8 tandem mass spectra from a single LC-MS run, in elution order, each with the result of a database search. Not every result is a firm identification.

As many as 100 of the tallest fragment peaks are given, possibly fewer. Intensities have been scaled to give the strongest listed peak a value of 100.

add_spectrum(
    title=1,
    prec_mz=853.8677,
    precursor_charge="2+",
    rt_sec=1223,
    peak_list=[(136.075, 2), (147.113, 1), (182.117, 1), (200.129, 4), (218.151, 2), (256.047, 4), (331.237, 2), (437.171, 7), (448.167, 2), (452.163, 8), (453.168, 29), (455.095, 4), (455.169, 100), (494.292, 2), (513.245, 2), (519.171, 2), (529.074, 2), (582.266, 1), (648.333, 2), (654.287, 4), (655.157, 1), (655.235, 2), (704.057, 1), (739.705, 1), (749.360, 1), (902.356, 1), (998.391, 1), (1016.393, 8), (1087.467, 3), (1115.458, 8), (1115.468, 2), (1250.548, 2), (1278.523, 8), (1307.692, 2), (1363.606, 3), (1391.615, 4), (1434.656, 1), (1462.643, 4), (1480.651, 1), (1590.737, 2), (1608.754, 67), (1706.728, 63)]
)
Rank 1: [Acetyl]-S[Phospho]SDSSREENVYLAK (confidence 0.80); [Acetyl]-SS[Phospho]DSSREENVYLAK (confidence 0.10)
Positional isomers that this scan does not fully resolve.
Measured neutral mass: 1705.721 Da
Marked peaks for the first candidate: imm(Y) at 136.075 | y1+ at 147.113 | y2+ at 218.151 | y3+ at 331.237 | y4+ at 494.292 | y11++ at 648.333 | y13++ at 749.360 | b8-H3PO4+ at 902.356 | b9-H3PO4+ at 1016.393 | b10-H3PO4+ at 1115.458 | b11-H3PO4+ at 1278.523 | b12-H3PO4+ at 1391.615 | b13-H3PO4+ at 1462.643 | precursor+ at 1706.728

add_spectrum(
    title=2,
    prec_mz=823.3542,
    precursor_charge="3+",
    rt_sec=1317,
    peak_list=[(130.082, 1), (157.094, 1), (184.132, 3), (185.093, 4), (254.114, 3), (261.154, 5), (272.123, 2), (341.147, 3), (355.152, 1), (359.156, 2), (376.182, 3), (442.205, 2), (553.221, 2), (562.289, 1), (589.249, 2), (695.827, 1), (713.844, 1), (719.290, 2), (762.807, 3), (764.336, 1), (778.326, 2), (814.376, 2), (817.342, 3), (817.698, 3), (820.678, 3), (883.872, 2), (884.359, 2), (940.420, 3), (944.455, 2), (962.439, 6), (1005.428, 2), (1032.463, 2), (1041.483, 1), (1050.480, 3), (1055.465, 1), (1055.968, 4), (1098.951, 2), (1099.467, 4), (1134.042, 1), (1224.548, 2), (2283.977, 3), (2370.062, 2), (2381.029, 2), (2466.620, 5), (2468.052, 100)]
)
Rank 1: SPSSTELLESGNHS[Phospho]PTSDSVDGGK (confidence 0.90); SPSSTELLES[Phospho]GNHSPTSDSVDGGK (confidence 0.05)
Positional isomers that this scan does not fully resolve.
Theoretical neutral mass: 2467.0388 Da
Bonds covered: 13 of 23
Measured neutral mass: 2467.041 Da
Order not shown by the fragments: T5-E6, L8-E9, G11-S14, P15-T16, S17-D18, S19-V20, G22-K24
Marked peaks for the first candidate: y1-NH3+ at 130.082 | a2+ at 157.094 | b2+ at 185.093 | b3-H2O+ at 254.114 | y3+ at 261.154 | b3+ at 272.123 | b4-H2O+ at 341.147 | b4+ at 359.156 | y4+ at 376.182 | b5-H2O+ at 442.205 | y6+ at 562.289 | b6+ at 589.249 | y14++ at 719.290 | y15++ at 762.807 | y8+ at 764.336 | y16-H3PO4++ at 778.326 | precursor-H2O+++ at 817.342 | precursor-NH3+++ at 817.698 | y17++ at 883.872 | y17++ 13C at 884.359 | y18++ at 940.420 | b9+ at 944.455 | y10+ at 962.439 | y20++ at 1055.465 | y21++ at 1098.951 | y22+ at 2283.977 | y23+ at 2381.029 | precursor+ at 2468.052

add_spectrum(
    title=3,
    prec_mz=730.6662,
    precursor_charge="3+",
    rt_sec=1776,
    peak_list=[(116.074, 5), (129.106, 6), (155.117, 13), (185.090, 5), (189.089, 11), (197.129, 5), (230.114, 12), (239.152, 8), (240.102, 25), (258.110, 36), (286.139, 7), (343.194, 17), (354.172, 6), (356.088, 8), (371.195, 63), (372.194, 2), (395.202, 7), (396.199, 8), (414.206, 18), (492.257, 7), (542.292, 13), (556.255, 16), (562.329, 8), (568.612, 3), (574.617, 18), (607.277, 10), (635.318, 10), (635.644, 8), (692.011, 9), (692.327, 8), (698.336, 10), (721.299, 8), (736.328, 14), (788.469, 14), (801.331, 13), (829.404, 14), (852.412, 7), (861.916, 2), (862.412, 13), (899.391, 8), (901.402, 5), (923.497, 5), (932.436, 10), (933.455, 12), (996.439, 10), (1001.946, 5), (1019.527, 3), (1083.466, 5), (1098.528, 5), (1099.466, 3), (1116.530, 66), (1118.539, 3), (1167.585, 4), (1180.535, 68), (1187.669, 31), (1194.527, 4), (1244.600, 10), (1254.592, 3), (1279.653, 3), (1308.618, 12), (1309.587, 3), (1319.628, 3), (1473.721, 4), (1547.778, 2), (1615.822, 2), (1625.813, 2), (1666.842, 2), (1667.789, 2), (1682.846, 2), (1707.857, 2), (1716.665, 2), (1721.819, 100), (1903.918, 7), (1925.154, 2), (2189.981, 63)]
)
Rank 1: TSSIPS[Phospho]TQKPSPVEDSFM[Oxidation]R (confidence 0.35); TSS[Phospho]IPSTQKPSPVEDSFM[Oxidation]R (confidence 0.35); TSSIPST[Phospho]QKPSPVEDSFM[Oxidation]R (confidence 0.15)
Positional isomers that this scan does not fully resolve.
Measured neutral mass: 2188.977 Da
Marked peaks for the first candidate: b2+ at 189.089 | b3-H2O+ at 258.110 | b4-H2O+ at 371.195 | b4-H2O+ 13C at 372.194 | y4-CH4SO+ at 492.257 | y4+ at 556.255 | y5-CH4SO+ at 607.277 | y6-CH4SO+ at 736.328 | b16-H2O++ at 852.412 | y7+ at 899.391 | y15++ at 901.402 | y8-CH4SO+ at 932.436 | y8+ at 996.439 | y9+ at 1083.466 | y10-CH4SO+ at 1116.530 | y10+ at 1180.535 | b11+ at 1194.527 | y11+ at 1308.618 | y13-CH4SO+ at 1473.721 | b16+ at 1721.819 | y17-H3PO4+ at 1903.918 | precursor+ at 2189.981

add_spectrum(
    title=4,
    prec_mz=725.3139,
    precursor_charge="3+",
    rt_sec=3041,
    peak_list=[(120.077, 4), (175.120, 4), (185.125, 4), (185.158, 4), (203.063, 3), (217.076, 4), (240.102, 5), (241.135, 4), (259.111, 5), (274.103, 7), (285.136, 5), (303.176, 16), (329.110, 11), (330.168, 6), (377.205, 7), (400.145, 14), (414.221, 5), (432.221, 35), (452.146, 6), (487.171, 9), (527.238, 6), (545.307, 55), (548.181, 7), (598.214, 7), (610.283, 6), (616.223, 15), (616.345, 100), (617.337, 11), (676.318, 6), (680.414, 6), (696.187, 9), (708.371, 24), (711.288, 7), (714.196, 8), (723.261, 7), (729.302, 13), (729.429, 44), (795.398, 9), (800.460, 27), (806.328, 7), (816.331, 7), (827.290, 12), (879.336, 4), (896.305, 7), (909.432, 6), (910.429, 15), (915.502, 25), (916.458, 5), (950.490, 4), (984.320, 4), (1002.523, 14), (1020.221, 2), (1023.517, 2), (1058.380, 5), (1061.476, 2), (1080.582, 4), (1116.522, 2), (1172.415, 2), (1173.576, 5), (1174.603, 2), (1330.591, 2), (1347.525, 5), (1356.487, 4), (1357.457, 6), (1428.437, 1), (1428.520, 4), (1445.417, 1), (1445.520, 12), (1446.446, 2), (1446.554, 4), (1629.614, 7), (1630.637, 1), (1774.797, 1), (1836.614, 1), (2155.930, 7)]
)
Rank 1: SDS[Phospho]QSELSSGNSDALAIEQR (confidence 0.70); S[Phospho]DSQSELSSGNSDALAIEQR (confidence 0.15); SDSQS[Phospho]ELSSGNSDALAIEQR (confidence 0.15)
Positional isomers that this scan does not fully resolve.
Measured neutral mass: 2172.920 Da
Marked peaks for the first candidate: y1+ at 175.120 | int AL at 185.125 | b2+ at 203.063 | int SDA at 274.103 | y2+ at 303.176 | int SEL at 330.168 | b4-H3PO4+ at 400.145 | y3-H2O+ at 414.221 | y3+ at 432.221 | b5-H3PO4+ at 487.171 | y4+ at 545.307 | b6-H3PO4+ at 616.223 | y5+ at 616.345 | y5+ 13C at 617.337 | b6-H2O+ at 696.187 | b6+ at 714.196 | b7-H3PO4+ at 729.302 | y6+ at 729.429 | y15++ at 795.398 | y7+ at 800.460 | b8-H3PO4+ at 816.331 | b7+ at 827.290 | b8-H2O+ at 896.305 | y8+ at 915.502 | b9-NH3+ at 984.320 | y9+ at 1002.523 | b10+ at 1058.380 | b11+ at 1172.415 | y11+ at 1173.576 | y13-NH3+ at 1330.591 | b14-H3PO4+ at 1347.525 | b13-H2O+ at 1356.487 | b13-NH3+ at 1357.457 | b14-NH3+ at 1428.520 | b14+ at 1445.520 | b16+ at 1629.614 | b16+ 13C at 1630.637

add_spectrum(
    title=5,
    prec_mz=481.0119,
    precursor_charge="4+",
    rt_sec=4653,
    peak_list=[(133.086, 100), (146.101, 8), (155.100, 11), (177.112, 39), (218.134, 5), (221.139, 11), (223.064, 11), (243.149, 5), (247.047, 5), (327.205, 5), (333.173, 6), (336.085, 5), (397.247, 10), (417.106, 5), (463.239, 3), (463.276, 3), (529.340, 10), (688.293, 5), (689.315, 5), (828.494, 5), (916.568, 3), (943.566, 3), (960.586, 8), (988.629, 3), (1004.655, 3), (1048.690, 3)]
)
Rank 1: KHSVKFLRPFYQVSAN (confidence 0.60)
Measured neutral mass: 1920.018 Da
Marked peaks: b6+++ at 243.149

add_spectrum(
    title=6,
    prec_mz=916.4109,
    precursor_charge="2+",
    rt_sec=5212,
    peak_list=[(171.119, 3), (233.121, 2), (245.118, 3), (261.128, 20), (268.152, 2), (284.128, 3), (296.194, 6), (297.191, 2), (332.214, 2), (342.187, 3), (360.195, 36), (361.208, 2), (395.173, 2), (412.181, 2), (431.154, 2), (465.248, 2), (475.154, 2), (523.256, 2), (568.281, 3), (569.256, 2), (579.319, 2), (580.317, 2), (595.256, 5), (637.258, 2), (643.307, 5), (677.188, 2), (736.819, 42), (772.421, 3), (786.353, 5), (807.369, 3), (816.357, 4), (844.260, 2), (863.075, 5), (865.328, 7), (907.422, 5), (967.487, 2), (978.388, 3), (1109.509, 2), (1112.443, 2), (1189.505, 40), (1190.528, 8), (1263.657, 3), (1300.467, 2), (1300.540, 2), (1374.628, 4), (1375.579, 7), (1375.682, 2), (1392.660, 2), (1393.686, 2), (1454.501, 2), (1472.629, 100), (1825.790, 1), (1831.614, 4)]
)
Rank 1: M[Oxidation]LVPGEPNISY[Phospho]IC[Carbamidomethyl]SR (confidence 0.85)
Theoretical neutral mass: 1830.8046 Da
Bonds covered: 5 of 14
Measured neutral mass: 1830.807 Da
Order not shown by the fragments: M1-L2, G5-E6, P7-I9, S10-R15
Marked peaks: y2-NH3+ at 245.118 | b2+ at 261.128 | int PGE at 284.128 | b3-CH4SO+ at 296.194 | b3-H2O+ at 342.187 | b3+ at 360.195 | b6-CH4SO+ at 579.319 | y9++ at 595.256 | b6+ at 643.307 | y12++ at 736.819 | y13++ at 786.353 | y6+ at 865.328 | precursor-H2O++ at 907.422 | b9+ at 967.487 | y9+ at 1189.505 | y9+ 13C at 1190.528 | y10-H2O+ at 1300.540 | y11+ at 1375.579 | y12+ at 1472.629

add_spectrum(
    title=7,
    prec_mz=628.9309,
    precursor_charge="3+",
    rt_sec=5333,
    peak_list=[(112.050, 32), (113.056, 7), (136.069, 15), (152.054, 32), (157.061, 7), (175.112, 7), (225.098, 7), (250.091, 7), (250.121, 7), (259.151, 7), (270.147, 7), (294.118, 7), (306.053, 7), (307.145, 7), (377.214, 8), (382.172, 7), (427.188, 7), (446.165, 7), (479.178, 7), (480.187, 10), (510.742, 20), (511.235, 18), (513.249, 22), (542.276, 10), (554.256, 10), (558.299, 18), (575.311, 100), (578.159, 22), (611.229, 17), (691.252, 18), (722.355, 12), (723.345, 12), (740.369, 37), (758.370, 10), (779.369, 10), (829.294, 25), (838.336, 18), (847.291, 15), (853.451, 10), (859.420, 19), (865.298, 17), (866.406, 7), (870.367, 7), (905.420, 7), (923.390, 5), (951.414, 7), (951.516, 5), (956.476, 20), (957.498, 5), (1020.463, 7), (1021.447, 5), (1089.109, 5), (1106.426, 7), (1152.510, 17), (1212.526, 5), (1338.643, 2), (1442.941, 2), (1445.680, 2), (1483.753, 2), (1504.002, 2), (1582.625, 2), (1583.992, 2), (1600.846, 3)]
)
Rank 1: SHS[Phospho]GELSSPGSGM[Oxidation]PTTTR (confidence 0.90); S[Phospho]HSGELSSPGSGM[Oxidation]PTTTR (confidence 0.05)
Positional isomers that this scan does not fully resolve.
Theoretical neutral mass: 1883.7721 Da
Bonds covered: 12 of 17
Measured neutral mass: 1883.771 Da
Order not shown by the fragments: S1-H2, S3-E5, P14-T15
Marked peaks for the first candidate: b2++ at 113.056 | y1+ at 175.112 | b2+ at 225.098 | b3-H3PO4+ at 294.118 | y3+ at 377.214 | int PGSGM[Oxidation] at 446.165 | b5-H3PO4+ at 480.187 | y10++ at 510.742 | y11++ at 554.256 | y5-NH3+ at 558.299 | y5+ at 575.311 | b5+ at 578.159 | b6+ at 691.252 | y6+ at 722.355 | y7+ at 779.369 | b8-H2O+ at 847.291 | y9-CH4SO+ at 859.420 | b8+ at 865.298 | y8+ at 866.406 | y9-H2O+ at 905.420 | y9+ at 923.390 | y10-CH4SO+ at 956.476 | y10+ at 1020.463 | b11+ at 1106.426 | b13-H3PO4+ at 1212.526

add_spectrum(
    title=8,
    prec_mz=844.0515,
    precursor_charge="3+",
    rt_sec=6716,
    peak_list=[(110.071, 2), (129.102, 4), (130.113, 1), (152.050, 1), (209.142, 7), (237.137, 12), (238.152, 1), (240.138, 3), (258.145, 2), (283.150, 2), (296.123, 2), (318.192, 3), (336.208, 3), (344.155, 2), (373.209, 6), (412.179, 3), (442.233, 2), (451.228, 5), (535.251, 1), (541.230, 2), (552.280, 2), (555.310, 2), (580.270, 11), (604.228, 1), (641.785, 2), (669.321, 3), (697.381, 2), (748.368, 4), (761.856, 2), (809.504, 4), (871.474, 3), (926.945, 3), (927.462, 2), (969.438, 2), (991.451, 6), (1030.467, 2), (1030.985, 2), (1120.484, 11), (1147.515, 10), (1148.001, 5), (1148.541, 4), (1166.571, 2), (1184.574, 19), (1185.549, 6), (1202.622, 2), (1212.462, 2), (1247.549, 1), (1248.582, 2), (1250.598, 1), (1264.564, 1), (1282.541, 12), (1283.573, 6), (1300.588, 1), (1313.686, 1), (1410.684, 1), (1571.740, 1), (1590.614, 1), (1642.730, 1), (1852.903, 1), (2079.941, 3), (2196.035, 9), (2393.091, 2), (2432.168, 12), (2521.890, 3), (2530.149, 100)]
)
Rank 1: HVVDEPANEEKPSESSAALS[Phospho]PEK (confidence 0.95)
Theoretical neutral mass: 2529.1272 Da
Bonds covered: 12 of 22
Measured neutral mass: 2529.133 Da
Order not shown by the fragments: P6-A7, N8-E9, S13-E14, S15-S20, P21-K23
Marked peaks: imm(H) at 110.071 | y1-H2O+ at 129.102 | a2+ at 209.142 | b2+ at 237.137 | y2-H2O+ at 258.145 | b3-H2O+ at 318.192 | b3+ at 336.208 | y3+ at 373.209 | int EPAN at 412.179 | y4-H3PO4+ at 442.233 | b4+ at 451.228 | y10-NH3++ at 541.230 | a5+ at 552.280 | y5-H3PO4+ at 555.310 | b5+ at 580.270 | y12++ at 641.785 | int PANEEK at 669.321 | y7-H3PO4+ at 697.381 | b7+ at 748.368 | y14-NH3++ at 761.856 | y9-H3PO4+ at 871.474 | y18-H3PO4++ at 926.945 | y18-H3PO4++ 13C at 927.462 | y9+ at 969.438 | b9+ at 991.451 | b20-H3PO4++ at 1030.467 | b20-H3PO4++ 13C at 1030.985 | b10+ at 1120.484 | y21++ at 1147.515 | y21++ 13C at 1148.001 | y12-H3PO4+ at 1184.574 | y11+ at 1185.549 | b11+ at 1248.582 | y12-H2O+ at 1264.564 | y12+ at 1282.541 | y13+ at 1410.684 | y18-H3PO4+ at 1852.903 | y19+ at 2079.941 | y21-H3PO4+ at 2196.035 | y22+ at 2393.091 | precursor+ at 2530.149

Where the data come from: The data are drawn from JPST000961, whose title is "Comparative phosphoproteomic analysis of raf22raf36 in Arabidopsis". Organism of origin: Arabidopsis thaliana. Phosphopeptide-enriched protein digests from Arabidopsis plants analysed by LC-MS/MS on a TripleTOF 5600. Digested with trypsin. Source instrument: TripleTOF 5600.